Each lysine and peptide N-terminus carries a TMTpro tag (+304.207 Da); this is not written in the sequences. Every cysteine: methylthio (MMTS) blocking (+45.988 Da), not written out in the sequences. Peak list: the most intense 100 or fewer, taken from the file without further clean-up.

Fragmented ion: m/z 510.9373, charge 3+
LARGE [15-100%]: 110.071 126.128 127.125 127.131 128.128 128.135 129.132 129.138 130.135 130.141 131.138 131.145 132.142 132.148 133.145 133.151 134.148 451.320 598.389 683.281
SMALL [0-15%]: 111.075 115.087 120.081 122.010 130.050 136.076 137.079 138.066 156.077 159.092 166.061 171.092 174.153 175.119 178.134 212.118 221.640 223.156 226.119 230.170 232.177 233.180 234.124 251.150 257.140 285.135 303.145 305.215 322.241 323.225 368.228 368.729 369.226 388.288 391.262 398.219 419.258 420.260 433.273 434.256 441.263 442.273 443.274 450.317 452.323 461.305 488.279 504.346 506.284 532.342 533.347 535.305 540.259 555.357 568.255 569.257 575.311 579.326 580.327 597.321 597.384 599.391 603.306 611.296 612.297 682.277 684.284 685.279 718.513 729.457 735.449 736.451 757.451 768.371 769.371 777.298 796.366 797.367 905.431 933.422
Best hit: NCDLHFK (confident)
Modifications: only the fixed ones; Elemental formula: C55[13C]14H109N13[15N]4O17S2; Calculated monoisotopic mass: 1529.7980 Da; Precursor error: -5.2 ppm; Bonds covered: 6 of 6; Measured neutral mass: 1529.790 Da
Interpreted peaks: 451.320 y1, 598.389 y2, 735.449 y3, 368.228 y3 2+, 419.258 b1, 568.255 b2, 683.281 b3, 796.366 b4, 933.422 b5, 391.262 a1, 540.259 a2, 768.371 a4, 905.431 a5, 223.156 internal LH-CO, 251.150 internal LH, 257.140 internal HF-CO, 285.135 internal HF, 398.219 internal LHF, 110.071 Imm-H, 120.081 Imm-F, 305.215 tag ion, 126.128 reporter ion, 127.125 reporter ion, 127.131 reporter ion, 128.128 reporter ion, 128.135 reporter ion, 129.132 reporter ion, 129.138 reporter ion, 130.135 reporter ion, 130.141 reporter ion, 131.138 reporter ion, 131.145 reporter ion, 132.142 reporter ion, 132.148 reporter ion, 133.145 reporter ion, 133.151 reporter ion, 134.148 reporter ion, 111.075 Imm-H M+1, 368.729 y3 2+ M+1, 420.260 b1 M+1, 452.323 y1 M+1, 569.257 b2 M+1, 599.391 y2 M+1, 684.284 b3 M+1, 736.451 y3 M+1, 769.371 a4 M+1, 797.367 b4 M+1

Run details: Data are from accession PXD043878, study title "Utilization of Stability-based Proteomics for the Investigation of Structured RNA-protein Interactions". The origin of the sample is Homo sapiens. Peptides were produced with trypsin as the protease. Setup: Orbitrap Exploris 480, HCD.